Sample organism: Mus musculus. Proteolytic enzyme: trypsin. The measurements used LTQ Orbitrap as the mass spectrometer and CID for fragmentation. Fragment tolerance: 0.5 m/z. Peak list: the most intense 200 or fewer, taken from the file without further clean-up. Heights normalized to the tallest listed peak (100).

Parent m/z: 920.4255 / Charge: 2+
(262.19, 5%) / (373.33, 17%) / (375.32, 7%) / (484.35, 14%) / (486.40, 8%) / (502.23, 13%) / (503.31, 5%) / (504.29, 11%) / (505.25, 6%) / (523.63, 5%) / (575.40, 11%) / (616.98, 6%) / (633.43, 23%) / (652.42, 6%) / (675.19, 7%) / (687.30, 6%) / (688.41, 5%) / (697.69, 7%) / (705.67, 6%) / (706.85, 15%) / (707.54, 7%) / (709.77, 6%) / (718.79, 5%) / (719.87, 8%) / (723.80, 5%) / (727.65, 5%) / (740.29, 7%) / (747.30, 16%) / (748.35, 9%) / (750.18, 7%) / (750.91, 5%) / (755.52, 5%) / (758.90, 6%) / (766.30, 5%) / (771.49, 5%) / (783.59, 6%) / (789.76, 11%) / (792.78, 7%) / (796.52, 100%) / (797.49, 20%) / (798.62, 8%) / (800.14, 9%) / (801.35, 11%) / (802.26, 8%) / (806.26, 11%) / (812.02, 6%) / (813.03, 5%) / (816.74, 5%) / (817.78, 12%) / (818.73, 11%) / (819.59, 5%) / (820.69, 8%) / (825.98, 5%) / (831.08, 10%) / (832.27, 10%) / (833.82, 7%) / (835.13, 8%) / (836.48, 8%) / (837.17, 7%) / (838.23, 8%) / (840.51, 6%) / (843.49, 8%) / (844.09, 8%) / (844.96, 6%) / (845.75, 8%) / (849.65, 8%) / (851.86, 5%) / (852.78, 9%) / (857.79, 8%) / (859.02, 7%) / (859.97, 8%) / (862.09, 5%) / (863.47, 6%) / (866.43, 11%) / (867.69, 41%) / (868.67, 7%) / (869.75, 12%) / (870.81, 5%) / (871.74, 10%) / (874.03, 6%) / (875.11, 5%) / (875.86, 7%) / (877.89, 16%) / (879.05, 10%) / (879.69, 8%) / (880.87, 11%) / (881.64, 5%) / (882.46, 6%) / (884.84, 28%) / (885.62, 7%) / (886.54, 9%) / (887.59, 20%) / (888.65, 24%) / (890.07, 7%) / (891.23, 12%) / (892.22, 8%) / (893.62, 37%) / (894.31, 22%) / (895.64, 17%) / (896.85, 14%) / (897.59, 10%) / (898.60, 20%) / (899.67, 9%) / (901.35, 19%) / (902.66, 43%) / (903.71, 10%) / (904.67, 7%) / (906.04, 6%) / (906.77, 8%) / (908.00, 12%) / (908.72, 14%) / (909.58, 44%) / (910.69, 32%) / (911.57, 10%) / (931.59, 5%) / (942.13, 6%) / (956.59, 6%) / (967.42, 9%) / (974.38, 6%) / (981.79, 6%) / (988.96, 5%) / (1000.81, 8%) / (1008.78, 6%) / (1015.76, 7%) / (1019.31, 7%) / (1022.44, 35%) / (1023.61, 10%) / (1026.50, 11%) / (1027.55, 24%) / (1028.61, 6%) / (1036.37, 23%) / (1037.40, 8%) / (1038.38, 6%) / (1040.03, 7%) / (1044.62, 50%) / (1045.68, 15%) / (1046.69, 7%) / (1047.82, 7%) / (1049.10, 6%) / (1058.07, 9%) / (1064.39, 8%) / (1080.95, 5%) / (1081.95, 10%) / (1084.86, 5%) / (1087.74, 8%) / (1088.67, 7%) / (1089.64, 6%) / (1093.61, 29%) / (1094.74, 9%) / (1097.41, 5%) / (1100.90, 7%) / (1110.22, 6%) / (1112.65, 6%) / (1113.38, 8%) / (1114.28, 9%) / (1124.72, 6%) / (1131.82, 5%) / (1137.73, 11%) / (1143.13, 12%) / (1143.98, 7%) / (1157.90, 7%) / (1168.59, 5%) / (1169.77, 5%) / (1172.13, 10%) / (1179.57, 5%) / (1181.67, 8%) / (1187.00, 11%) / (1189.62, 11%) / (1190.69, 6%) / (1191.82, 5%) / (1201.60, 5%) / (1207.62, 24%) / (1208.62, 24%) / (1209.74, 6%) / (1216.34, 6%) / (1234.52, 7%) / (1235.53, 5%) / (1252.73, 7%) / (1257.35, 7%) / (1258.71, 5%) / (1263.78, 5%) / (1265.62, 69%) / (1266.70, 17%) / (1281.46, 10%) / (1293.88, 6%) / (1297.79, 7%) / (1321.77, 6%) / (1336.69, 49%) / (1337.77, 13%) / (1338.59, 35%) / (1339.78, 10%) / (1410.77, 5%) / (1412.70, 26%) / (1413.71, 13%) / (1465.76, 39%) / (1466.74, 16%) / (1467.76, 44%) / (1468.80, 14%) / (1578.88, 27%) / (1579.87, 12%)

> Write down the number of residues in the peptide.
16 residues in total.

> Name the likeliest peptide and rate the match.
{"NM[+15.9949]IEAGDALIYMEPEK": "99%"}

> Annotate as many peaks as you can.
y(3) (373.33), y(4) (502.23), y(5) (633.43), y(6) (796.52), y(7) (909.58), y(8) (1022.44), y(9) (1093.61), y(11) (1265.62), y(12) (1336.69), y(13) (1465.76), y(14) (1578.88), b(2) (262.19), b(3) (375.32), b(4) (504.29), b(5) (575.40), b(7) (747.30), b(9) (931.59), b(10) (1044.62), b(11) (1207.62), b(12) (1338.59), b(13) (1467.76), y(4)-H2O (484.35), b(4)-H2O (486.40), b(8)-NH3 (801.35), b(10)-H2O (1026.50), b(10)-NH3 (1027.55), b(11)-H2O (1189.62), y(4) iso1 (503.31), b(7) iso1 (748.35), y(6) iso1 (797.49), y(7) iso1 (910.69), y(8) iso1 (1023.61), b(10)-NH3 iso1 (1028.61), b(10) iso1 (1045.68), y(9) iso1 (1094.74), y(11) iso1 (1266.70), y(12) iso1 (1337.77), b(12) iso1 (1339.78), y(13) iso1 (1466.74), b(13) iso1 (1468.80), y(14) iso1 (1579.87)

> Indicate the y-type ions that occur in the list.
y3, y4, y5, y6, y7, y8, y9, y11, y12, y13 and y14.